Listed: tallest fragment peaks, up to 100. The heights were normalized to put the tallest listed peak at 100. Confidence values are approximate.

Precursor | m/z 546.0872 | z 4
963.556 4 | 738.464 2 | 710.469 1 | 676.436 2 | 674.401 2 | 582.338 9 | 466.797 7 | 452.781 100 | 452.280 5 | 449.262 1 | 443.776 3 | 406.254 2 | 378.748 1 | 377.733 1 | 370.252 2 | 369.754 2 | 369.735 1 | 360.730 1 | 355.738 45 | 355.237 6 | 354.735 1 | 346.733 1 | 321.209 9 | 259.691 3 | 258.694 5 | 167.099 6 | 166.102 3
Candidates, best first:
1. [+304.2071]-RSAPGGGSK[+304.2071]VPQK[+304.2071] (confidence 60%)
Assigned peaks: 676.436 [y3+]

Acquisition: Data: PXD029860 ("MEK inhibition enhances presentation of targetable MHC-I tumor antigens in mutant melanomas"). Organism: Homo sapiens. Conditions of this sample: strain: SK-MEL-5; material: melanoma cells. The sample was digested using trypsin. Acquisition details: instrument Orbitrap Exploris 480, fragmentation HCD.